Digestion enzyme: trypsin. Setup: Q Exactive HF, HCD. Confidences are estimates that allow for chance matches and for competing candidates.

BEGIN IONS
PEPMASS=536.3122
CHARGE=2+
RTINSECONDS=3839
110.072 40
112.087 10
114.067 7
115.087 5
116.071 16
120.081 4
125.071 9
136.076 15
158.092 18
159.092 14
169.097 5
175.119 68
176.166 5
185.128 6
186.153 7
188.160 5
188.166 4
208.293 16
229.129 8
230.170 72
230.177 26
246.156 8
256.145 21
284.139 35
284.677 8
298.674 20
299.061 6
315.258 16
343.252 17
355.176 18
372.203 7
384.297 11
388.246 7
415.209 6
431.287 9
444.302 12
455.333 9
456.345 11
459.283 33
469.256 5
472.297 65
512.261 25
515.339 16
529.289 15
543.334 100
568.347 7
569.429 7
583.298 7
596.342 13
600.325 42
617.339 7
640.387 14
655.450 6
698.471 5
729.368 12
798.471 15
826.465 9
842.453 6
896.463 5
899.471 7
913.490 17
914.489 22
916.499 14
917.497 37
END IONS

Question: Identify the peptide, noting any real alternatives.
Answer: [TMT6plex]-IEAPWAR (prob. 99%)

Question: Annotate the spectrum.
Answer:
ion	m/z
y1	175.119
y2	246.156
y4	529.289
y5	600.325
y6	729.368
b1	343.252
b2	472.297
b3	543.334
b4	640.387
b5	826.465
y1-NH3	158.092
y2-NH3	229.129
y3-NH3	415.209
y4-NH3	512.261
y5-NH3	583.298
a1	315.258
a2	444.302
a3	515.339
a5	798.471
AP internal	169.097
PW-CO internal	256.145
PW internal	284.139
APW internal	355.176
immonium R-NH3	112.087
immonium W	159.092
tag ion	230.170